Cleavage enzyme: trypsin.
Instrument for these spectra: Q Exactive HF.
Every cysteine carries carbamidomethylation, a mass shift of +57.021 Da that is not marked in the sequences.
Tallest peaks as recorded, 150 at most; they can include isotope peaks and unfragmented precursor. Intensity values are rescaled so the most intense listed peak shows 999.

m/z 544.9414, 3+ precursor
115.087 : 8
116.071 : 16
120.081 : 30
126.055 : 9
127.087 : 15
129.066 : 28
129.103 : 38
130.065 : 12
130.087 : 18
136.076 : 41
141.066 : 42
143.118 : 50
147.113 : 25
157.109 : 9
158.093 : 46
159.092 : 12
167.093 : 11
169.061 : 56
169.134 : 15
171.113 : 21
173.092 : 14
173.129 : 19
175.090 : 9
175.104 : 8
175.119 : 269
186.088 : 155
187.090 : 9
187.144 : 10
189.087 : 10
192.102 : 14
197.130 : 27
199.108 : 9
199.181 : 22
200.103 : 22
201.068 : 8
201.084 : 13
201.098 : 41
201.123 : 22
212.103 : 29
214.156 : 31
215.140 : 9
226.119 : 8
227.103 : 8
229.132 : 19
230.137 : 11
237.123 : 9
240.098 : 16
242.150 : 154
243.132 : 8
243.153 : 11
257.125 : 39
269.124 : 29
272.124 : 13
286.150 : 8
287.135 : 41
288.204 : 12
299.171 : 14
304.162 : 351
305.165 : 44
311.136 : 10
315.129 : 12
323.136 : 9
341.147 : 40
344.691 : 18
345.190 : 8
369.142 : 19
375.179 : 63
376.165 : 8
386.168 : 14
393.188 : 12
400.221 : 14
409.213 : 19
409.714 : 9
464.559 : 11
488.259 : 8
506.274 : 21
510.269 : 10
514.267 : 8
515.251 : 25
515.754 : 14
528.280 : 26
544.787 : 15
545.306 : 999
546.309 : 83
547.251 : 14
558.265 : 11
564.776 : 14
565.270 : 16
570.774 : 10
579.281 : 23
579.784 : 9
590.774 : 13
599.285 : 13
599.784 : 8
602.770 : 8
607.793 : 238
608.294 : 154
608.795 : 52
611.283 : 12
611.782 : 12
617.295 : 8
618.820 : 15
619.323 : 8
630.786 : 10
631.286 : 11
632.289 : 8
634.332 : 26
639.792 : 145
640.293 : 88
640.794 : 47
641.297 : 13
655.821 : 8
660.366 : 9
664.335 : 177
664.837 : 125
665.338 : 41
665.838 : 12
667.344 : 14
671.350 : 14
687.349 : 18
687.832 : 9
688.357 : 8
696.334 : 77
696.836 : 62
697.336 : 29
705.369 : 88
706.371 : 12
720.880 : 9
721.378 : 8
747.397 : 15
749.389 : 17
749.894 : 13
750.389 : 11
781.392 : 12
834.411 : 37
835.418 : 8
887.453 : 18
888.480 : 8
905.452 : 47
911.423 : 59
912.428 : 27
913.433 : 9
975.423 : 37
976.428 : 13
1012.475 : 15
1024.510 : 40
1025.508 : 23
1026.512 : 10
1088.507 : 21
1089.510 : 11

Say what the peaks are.
175.119 (y1); 304.162 (y2); 344.691 (y5²⁺); 409.213 (y6²⁺); 547.251 (y8²⁺); 611.283 (y9²⁺); 639.792 (y10²⁺); 696.334 (y11²⁺); 464.559 (y11³⁺); 781.392 (y13²⁺); 129.066 (b2); 242.150 (b3); 687.349 (b7); 157.109 (y1-H2O); 158.093 (y1-NH3); 286.150 (y2-H2O); 287.135 (y2-NH3); 558.265 (y4-NH3); 671.350 (y5-NH3); 515.251 (y8-CH4SO²⁺); 579.281 (y9-CH4SO²⁺); 602.770 (y9-NH3²⁺); 607.793 (y10-CH4SO²⁺); 630.786 (y10-H2O²⁺); 664.335 (y11-CH4SO²⁺); 749.389 (y13-CH4SO²⁺); 214.156 (a3); 299.171 (internal LGQ); 514.267 (internal ELRD); 528.280 (internal EELR); 243.153 (b3 isotope); 305.165 (y2 isotope); 345.190 (y5²⁺ isotope); 409.714 (y6²⁺ isotope); 515.754 (y8-CH4SO²⁺ isotope); 579.784 (y9-CH4SO²⁺ isotope); 608.294 (y10-CH4SO²⁺ isotope); 608.795 (y10-CH4SO²⁺ 2nd isotope); 611.782 (y9²⁺ isotope); 631.286 (y10-H2O²⁺ isotope); 640.293 (y10²⁺ isotope); 640.794 (y10²⁺ 2nd isotope); 641.297 (y10²⁺ 3rd isotope); 664.837 (y11-CH4SO²⁺ isotope); 665.338 (y11-CH4SO²⁺ 2nd isotope); 665.838 (y11-CH4SO²⁺ 3rd isotope); 688.357 (b7 isotope); 696.836 (y11²⁺ isotope); 697.336 (y11²⁺ 2nd isotope); 749.894 (y13-CH4SO²⁺ isotope); 750.389 (y13-CH4SO²⁺ 2nd isotope)

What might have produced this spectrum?
AGILGQM[Oxidation]EELRDER (confidence 99%)